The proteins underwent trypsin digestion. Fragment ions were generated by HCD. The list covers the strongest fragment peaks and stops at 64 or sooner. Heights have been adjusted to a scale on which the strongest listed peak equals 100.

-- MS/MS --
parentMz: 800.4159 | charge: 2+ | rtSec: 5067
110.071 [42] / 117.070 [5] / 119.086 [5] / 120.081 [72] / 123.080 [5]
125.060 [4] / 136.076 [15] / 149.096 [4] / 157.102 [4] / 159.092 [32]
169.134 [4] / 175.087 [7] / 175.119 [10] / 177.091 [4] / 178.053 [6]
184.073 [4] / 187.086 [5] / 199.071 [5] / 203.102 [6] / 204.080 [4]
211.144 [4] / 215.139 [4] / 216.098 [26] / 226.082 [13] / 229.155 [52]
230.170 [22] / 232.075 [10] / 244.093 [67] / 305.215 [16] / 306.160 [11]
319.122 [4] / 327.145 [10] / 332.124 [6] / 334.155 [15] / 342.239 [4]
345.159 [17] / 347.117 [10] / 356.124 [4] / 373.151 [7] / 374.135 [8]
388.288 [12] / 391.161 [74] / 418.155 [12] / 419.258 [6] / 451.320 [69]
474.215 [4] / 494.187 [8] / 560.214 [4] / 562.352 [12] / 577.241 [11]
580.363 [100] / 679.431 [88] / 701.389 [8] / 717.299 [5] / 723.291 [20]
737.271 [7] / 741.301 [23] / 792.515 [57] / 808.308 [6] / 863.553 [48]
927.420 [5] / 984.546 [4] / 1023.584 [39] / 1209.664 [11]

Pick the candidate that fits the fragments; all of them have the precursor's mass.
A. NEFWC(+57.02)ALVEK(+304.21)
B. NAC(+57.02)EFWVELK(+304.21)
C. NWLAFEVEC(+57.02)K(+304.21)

(A)
Matched fragment ions of the b and y series: 12 for A, 3 for B and 1 for C.

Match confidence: secure, 99%
Peak identities:
- y2, 580.36
- y3, 679.43
- b3, 391.16
- immonium F, 120.08
- y1, 451.32
- b2, 244.09
- y4, 792.52
- y5, 863.55
- y6, 1023.58
- immonium W, 159.09
- a2, 216.10
- internal C(+57.02)AL, 345.16
- tag ion, 305.22
- internal FW, 334.16
- b2-H2O, 226.08
- y2-H2O, 562.35
- internal WC(+57.02)A, 418.16
- b4, 577.24
- internal FW-CO, 306.16
- y7, 1209.66
- internal WC(+57.02), 347.12
- internal C(+57.02)A, 232.08
- internal FWC(+57.02), 494.19
- b3-NH3, 374.14
- b5, 737.27
- b3-H2O, 373.15
- b6, 808.31
- internal C(+57.02)A-CO, 204.08
- b4-NH3, 560.21
- internal WC(+57.02)-CO, 319.12